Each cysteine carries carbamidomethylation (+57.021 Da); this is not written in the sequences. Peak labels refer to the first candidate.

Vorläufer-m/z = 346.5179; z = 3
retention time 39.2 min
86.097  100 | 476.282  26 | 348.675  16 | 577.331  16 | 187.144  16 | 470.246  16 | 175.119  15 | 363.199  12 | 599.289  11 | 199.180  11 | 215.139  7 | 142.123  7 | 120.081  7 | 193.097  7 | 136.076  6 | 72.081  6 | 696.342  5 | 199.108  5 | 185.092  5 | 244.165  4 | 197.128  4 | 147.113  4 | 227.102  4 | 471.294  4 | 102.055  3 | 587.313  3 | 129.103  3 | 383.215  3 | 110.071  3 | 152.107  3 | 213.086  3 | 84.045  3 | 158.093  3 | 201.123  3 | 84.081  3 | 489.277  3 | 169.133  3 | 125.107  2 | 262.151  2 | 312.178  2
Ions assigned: 175.119 is y1, 312.178 is y2, 383.215 is y3, 470.246 is y4, 599.289 is y5, 696.342 is y6, 348.675 is y6++, 158.093 is y1-NH3, 199.180 is a2, 185.092 is internal DP-CO, 199.108 is internal PE-CO, 213.086 is internal DP, 227.102 is internal PE, 84.045 is Imm-E-H2O, 86.097 is Imm-L/I, 102.055 is Imm-E, 110.071 is Imm-H
Best candidate: LLDPESAHR
Reliability: almost certain, 99%
Modified residues: none
Intensity explained: 58%
Bonds covered: 6 of 8
From protein: Dihydroorotate dehydrogenase (quinone), mitochondrial (Dhodh, O35435)
Protein positions: 48-56
Neutral mass: 1036.532 Da

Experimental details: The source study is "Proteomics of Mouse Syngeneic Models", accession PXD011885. Derived from Mus musculus. Experimental condition: strain: 4T1; tumor type: breast cancer; extract: membrane-enriched fraction. Digestion: trypsin. Run on Q Exactive, fragmented with HCD.